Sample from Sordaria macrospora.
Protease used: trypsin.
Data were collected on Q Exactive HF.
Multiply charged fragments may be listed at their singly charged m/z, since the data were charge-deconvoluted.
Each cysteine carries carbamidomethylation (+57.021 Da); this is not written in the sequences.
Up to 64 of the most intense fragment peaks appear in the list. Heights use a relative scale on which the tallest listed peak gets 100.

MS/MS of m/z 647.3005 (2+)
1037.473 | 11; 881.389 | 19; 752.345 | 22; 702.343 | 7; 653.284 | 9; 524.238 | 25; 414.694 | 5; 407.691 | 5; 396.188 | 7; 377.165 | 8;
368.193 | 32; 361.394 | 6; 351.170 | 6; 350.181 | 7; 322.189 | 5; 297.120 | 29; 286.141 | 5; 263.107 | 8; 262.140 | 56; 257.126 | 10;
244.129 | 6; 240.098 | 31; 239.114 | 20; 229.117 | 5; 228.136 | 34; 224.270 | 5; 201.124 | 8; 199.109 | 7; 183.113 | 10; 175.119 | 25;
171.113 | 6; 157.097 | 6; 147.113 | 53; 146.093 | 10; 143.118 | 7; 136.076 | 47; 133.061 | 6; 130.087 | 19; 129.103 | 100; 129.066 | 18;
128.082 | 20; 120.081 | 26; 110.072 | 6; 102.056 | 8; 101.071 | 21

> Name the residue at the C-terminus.
Lysine (K)

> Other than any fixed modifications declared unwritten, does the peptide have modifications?
No, none.

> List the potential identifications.
QQGVEVEFDDK
Assignment confidence: 99%

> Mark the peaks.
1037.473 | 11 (y9); 881.389 | 19 (y7); 752.345 | 22 (y6); 702.343 | 7 (unknown); 653.284 | 9 (y5); 524.238 | 25 (y4); 414.694 | 5 (unknown); 407.691 | 5 (unknown); 396.188 | 7 (b4-NH3); 377.165 | 8 (y3);
368.193 | 32 (unknown); 361.394 | 6 (unknown); 351.170 | 6 (unknown); 350.181 | 7 (unknown); 322.189 | 5 (unknown); 297.120 | 29 (b3-NH3); 286.141 | 5 (internal GVE); 263.107 | 8 (unknown); 262.140 | 56 (y2); 257.126 | 10 (b2);
244.129 | 6 (y2-H2O); 240.098 | 31 (b2-NH3); 239.114 | 20 (b2-H2O); 229.117 | 5 (internal VE); 228.136 | 34 (unknown); 224.270 | 5 (unknown); 201.124 | 8 (internal VE-CO); 199.109 | 7 (unknown); 183.113 | 10 (unknown); 175.119 | 25 (unknown);
171.113 | 6 (unknown); 157.097 | 6 (internal GV); 147.113 | 53 (y1); 146.093 | 10 (unknown); 143.118 | 7 (unknown); 136.076 | 47 (unknown); 133.061 | 6 (unknown); 130.087 | 19 (y1-NH3); 129.103 | 100 (y1-H2O); 129.066 | 18 (unknown);
128.082 | 20 (unknown); 120.081 | 26 (imm. F); 110.072 | 6 (unknown); 102.056 | 8 (imm. E); 101.071 | 21 (a1)

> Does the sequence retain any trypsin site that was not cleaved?
No, none.

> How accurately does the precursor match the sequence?
theoretical_mz=647.3015; error=-1.6 ppm.